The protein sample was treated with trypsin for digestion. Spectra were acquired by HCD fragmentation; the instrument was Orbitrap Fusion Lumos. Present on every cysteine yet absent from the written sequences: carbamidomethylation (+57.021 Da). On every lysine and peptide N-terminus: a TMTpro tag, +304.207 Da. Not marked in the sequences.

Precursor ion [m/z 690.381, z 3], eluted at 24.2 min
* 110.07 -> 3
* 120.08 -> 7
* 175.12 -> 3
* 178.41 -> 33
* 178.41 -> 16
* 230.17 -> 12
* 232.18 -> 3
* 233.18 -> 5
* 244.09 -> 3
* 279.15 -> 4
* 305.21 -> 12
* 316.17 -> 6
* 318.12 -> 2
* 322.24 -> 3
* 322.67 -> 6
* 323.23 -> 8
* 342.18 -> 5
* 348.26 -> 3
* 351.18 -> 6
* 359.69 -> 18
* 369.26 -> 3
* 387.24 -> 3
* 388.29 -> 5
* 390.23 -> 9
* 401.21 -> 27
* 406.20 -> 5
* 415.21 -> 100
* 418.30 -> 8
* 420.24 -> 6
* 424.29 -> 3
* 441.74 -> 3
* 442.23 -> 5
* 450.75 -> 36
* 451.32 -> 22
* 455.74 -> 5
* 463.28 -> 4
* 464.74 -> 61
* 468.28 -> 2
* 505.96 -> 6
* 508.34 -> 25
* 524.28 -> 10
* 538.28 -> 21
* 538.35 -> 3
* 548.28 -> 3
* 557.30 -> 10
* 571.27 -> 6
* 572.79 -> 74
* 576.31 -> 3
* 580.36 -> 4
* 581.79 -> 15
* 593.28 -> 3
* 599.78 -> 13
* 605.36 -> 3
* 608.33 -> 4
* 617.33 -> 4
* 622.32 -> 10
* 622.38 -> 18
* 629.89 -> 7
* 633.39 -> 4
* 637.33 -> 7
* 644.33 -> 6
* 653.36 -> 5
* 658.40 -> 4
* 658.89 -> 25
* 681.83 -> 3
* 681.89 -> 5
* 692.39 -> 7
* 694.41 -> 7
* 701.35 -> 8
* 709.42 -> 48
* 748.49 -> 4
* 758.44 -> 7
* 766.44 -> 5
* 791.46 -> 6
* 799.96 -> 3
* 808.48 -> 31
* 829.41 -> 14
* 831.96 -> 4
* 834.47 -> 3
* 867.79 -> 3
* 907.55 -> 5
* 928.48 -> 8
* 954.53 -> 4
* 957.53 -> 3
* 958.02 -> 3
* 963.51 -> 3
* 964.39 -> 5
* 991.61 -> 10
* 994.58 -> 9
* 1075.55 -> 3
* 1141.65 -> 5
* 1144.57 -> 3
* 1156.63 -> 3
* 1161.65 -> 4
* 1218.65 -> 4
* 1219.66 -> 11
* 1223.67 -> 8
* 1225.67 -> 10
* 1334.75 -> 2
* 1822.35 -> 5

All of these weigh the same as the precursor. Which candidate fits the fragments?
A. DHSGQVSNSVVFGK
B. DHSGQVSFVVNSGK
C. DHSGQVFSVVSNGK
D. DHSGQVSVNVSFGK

DHSGQVFSVVSNGK, listed as C.

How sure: 0.99
Ion assignments: b5++ 415.21 | b8-H2O++ 572.79 | b6++ 464.74 | y4 709.42 | y5 808.48 | y2 508.34 | y1 451.32 | b7++ 538.28 | y3 622.38 | b8++ 581.79 | b5 829.41 | cleaved tag 305.21 | b2 557.30 | b9-H2O++ 622.32 | y7 994.58 | b6 928.48 | b4 701.35 | y4-NH3 692.39 | F immonium 120.08 | b1 420.24 | b3 644.33 | b3++ 322.67 | b4++ 351.18 | y5-NH3 791.46 | b6-H2O++ 455.74 | b5-H2O++ 406.20 | y6 907.55 | b4-H2O++ 342.18 | y8 1141.65 | b2++ 279.15 | H immonium 110.07 | y3-NH3 605.36 | b8-H2O 1144.57 | b7 1075.55